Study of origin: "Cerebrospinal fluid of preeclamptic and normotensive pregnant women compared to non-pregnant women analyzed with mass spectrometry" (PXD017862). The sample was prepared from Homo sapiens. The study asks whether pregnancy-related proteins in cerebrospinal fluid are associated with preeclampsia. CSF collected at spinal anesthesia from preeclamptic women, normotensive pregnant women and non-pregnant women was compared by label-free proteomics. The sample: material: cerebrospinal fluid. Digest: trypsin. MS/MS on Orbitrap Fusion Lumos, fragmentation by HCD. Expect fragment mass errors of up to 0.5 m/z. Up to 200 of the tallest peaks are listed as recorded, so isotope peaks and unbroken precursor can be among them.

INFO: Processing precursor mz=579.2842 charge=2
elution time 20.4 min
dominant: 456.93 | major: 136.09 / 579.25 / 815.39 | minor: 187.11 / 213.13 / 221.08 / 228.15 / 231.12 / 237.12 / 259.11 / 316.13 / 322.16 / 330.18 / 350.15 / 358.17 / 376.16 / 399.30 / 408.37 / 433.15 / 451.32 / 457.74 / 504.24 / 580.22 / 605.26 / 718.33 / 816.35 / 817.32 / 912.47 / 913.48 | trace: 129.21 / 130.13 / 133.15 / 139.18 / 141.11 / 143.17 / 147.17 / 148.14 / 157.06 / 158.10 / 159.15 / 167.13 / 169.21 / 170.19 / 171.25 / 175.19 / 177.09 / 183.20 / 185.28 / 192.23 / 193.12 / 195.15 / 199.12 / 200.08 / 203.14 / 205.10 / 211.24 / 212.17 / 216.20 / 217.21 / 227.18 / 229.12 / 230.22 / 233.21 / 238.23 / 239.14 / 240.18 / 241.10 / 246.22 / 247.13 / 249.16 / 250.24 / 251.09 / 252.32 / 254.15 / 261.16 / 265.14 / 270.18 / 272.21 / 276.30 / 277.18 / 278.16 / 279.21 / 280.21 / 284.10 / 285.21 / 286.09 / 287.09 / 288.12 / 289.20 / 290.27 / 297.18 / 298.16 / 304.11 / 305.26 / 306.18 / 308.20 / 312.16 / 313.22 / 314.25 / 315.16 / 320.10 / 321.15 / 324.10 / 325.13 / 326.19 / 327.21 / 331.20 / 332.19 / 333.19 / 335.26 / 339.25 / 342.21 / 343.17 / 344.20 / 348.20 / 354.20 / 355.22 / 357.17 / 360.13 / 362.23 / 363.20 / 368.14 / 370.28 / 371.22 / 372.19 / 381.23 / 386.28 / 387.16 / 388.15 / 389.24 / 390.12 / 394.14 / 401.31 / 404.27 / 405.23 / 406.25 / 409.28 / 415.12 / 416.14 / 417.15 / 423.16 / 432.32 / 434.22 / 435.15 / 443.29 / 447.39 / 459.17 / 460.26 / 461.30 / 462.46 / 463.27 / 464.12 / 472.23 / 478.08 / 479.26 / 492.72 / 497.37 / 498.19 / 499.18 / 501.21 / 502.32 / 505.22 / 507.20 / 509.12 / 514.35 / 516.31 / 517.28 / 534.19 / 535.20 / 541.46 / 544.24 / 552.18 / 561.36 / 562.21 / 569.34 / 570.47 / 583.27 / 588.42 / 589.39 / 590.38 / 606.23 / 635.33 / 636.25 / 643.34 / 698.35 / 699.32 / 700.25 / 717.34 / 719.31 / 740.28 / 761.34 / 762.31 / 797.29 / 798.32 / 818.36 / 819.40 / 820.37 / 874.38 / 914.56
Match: SSAPPITPECR - 0.98
PTMs: none | Elemental formula: C48H80N14O17S | Theoretical neutral mass: 1156.5547 Da | Cleavages seen: 6 of 10 | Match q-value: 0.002
Peak labels:
* 228.15 = b3-H2O
* 278.16 = y2
* 315.16 = a4
* 408.37 = y7^2+
* 456.93 = y8^2+
* 504.24 = y4
* 505.22 = y4 isotope
* 605.26 = y5
* 606.23 = y5 isotope
* 718.33 = y6
* 719.31 = y6 isotope
* 815.39 = y7
* 816.35 = y7 isotope
* 912.47 = y8
* 913.48 = y8 isotope